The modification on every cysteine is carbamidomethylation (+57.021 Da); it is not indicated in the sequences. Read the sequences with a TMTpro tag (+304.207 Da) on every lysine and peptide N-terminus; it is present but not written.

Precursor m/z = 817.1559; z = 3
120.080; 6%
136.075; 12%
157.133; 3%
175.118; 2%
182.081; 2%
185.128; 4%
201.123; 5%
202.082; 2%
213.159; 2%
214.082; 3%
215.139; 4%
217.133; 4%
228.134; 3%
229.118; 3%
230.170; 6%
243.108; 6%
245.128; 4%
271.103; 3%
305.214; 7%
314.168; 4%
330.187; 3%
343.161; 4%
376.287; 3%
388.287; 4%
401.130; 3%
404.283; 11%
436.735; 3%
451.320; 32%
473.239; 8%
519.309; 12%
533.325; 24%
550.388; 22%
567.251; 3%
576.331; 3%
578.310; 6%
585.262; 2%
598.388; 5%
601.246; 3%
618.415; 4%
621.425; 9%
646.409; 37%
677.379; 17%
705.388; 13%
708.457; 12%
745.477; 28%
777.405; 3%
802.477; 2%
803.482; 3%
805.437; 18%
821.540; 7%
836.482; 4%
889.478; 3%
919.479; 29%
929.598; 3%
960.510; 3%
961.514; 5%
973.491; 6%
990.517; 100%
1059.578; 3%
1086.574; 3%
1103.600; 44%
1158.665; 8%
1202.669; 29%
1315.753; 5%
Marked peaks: 451.320 is y1+ +K; 550.388 is y2+ +V; 621.425 is y3+ +A; 708.457 is y4+ +S; 821.540 is y5+ +L; 578.310 is b3+ +GES; 677.379 is b4+ +V; 805.437 is b5+ +Q; 919.479 is b6+ +N; 990.517 is b7+ +A; 1103.600 is b8+ +L; 1202.669 is b9+ +V; 1315.753 is b10+ +L; 973.491 is b7-NH3+; 1086.574 is b8-NH3+; 157.133 is AL-CO internal; 185.128 is AL internal; 201.123 is LS internal; 213.159 is LV internal; 228.134 is VQ internal; 243.108 is QN internal; 314.168 is LAE internal; 305.214 is cleaved tag
Best match: GESVQNALVLAELLSAVK
Est. probability: 0.99
Backbone bonds with an ion: 13 of 17
Precursor neutral mass: 2448.446 Da
Residues the ladder does not order: G1-S3, A11-L13

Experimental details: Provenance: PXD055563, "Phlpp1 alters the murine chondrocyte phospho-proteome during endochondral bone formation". Sample species: Mus musculus. The study asks whether the phosphatases Phlpp1 and Phlpp2 regulate endochondral ossification and how their loss changes chondrocyte signaling. Chondrocytes from wild type, Phlpp1-/-, Phlpp2-/- and Phlpp1/2 double knockout mice were profiled by TMTpro-multiplexed total and phospho-proteomics, alongside transcriptomics. The sample: material: chondrocytes; extract: total protein (unenriched); fraction: 05. The protease used was trypsin. Measured on Orbitrap Fusion Lumos.